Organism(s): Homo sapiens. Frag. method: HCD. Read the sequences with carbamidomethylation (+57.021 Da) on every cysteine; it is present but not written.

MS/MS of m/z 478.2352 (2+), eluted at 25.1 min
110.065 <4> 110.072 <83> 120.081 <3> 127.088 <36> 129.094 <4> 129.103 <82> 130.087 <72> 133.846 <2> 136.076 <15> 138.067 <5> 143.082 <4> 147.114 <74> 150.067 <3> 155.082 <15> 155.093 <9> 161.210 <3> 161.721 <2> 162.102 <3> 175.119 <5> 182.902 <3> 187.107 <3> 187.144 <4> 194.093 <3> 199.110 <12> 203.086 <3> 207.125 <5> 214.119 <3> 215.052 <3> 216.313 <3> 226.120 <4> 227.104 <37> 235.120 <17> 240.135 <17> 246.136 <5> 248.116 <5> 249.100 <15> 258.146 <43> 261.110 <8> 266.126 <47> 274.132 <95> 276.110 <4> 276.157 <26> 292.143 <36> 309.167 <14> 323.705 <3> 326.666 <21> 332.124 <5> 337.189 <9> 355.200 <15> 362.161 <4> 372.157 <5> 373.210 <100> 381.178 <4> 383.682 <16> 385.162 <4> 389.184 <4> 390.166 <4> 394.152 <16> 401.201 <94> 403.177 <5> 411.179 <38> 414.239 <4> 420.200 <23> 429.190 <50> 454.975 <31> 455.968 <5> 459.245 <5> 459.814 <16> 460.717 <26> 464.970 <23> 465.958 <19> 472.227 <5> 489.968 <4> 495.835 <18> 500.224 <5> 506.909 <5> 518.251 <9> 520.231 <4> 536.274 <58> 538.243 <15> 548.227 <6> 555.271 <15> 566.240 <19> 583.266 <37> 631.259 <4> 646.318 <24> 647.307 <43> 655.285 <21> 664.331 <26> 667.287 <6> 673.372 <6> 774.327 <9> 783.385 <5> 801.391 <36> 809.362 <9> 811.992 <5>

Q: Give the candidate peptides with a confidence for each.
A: GPHQYPEK
How sure: near certain

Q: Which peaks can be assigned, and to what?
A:
110.072 → imm. H
127.088 → a(2)
129.103 → y(1)-H2O
130.087 → y(1)-NH3
136.076 → imm. Y
147.114 → y(1)
155.082 → b(2)
199.110 → internal PE-CO
207.125 → internal PH-CO
227.104 → internal PE
235.120 → internal PH
258.146 → y(2)-H2O
266.126 → internal HQ
274.132 → b(3)-H2O
276.157 → y(2)
292.143 → b(3)
355.200 → y(3)-H2O
372.157 → internal YPE-H2O
373.210 → y(3)
389.184 → internal QYP
390.166 → internal YPE
401.201 → y(6)++
403.177 → b(4)-NH3
420.200 → b(4)
429.190 → internal HQY
536.274 → y(4)
555.271 → a(5)
566.240 → b(5)-NH3
583.266 → b(5)
646.318 → y(5)-H2O
647.307 → y(5)-NH3
664.331 → y(5)
783.385 → y(6)-H2O
801.391 → y(6)
809.362 → b(7)

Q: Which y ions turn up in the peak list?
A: y1, y2, y3, y4, y5 and y6.

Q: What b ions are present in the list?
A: b2, b3, b4, b5 and b7.